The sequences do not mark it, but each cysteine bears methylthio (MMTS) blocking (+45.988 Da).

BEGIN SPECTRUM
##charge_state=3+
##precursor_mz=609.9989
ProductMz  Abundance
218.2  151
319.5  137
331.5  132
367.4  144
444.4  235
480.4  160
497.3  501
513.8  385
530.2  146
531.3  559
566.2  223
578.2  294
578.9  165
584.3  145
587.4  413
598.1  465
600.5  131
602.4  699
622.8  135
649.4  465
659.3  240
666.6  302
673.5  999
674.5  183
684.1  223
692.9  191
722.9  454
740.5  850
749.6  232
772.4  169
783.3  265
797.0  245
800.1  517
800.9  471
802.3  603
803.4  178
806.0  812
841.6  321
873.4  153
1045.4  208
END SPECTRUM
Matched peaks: y(2) = 218.2; y(4) = 444.4; y(5) = 531.3; y(6) = 602.4; y(7) = 673.5; y(8) = 802.3; y(9) = 873.4; y(11) = 1045.4; y(12)²⁺ = 587.4; y(13)²⁺ = 622.8; y(14)²⁺ = 666.6; y(15)²⁺ = 722.9; b(5) = 497.3; b(6) = 584.3; b(8) = 783.3; b(11)²⁺ = 513.8; b(14)²⁺ = 649.4; b(15)²⁺ = 692.9; b(16)²⁺ = 749.6; b(17)²⁺ = 806.0; b(18)²⁺ = 841.6; b(5)-NH3 = 480.4; b(6)-H2O = 566.2; b(15)-H2O²⁺ = 684.1; b(16)-H2O²⁺ = 740.5; b(17)-H2O²⁺ = 797.0; b(12)²⁺ or y(12)-H2O²⁺ = 578.2; y(7)+i = 674.5; y(8)+i = 803.4
Ranking:
1. QAAIISAQGDAEAASLLAK - 0.99
Calculated monoisotopic mass: 1826.9738 Da
Matched intensity: 80%
Bonds covered: 14 of 18
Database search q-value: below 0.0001
Protein: Prohibitin (BEMITA_LOCUS8587, A0A9P0AEE0)
Order not shown by the fragments: Q1-I4, G9-D10

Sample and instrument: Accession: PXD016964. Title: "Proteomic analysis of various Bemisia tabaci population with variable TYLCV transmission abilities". Derived from Bemisia tabaci. Experimental condition: material: whole adult insects; medium: cotton seedlings. The peptides result from digestion with trypsin. MS instrument: LTQ Orbitrap Velos. Expect fragment mass errors of up to 0.5 m/z.